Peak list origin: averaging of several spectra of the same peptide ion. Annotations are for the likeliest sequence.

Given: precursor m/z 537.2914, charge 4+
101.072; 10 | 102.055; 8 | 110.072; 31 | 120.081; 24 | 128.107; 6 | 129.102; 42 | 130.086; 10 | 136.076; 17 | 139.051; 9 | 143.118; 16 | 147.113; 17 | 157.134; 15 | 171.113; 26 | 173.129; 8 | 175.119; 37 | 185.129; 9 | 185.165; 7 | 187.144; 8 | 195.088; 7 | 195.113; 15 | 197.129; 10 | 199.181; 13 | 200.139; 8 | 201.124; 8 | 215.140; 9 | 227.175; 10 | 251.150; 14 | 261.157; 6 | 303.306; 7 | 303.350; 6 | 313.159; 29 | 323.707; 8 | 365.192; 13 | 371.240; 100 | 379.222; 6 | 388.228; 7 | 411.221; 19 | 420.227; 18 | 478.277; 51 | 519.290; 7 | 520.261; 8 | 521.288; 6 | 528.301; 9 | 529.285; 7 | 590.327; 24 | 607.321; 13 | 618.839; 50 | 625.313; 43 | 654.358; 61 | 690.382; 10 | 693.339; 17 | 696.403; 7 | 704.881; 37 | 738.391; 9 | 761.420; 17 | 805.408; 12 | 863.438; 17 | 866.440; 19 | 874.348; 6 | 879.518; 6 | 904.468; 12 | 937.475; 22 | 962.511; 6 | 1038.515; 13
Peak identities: 175.12 [y1+ +R], 371.24 [y3+ +PV], 696.40 [y6+ +PLD], 590.33 [y10++], 618.84 [y11++ +G], 654.36 [y12++ +A], 704.88 [y13++ +T], 761.42 [y14++ +I], 251.15 [b2+ +HL], 365.19 [b3+ +N], 478.28 [b4+ +I], 625.31 [b5+ +M[Oxidation]], 313.16 [b5++], 738.39 [b6+ +I], 420.23 [b7++ +T], 411.22 [b7-H2O++], 521.29 [precursor-CH4SO++++], 187.14 [int IT-CO], 197.13 [int PV], 215.14 [int IT], 102.06 [imm(E)], 110.07 [imm(H)]
Candidates, best first:
* HLNIM[Oxidation]ITAGPTREPLDPVR - 0.99
Elemental formula: C93H156N28O28S | Bond coverage: 11 of 18 | Protein's organism: Escherichia coli | Residues whose order the peaks leave open: H1-L2, P10-E13, P14-D16, P17-V18

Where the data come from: The sample material stems from Escherichia coli. Fragmented by HCD.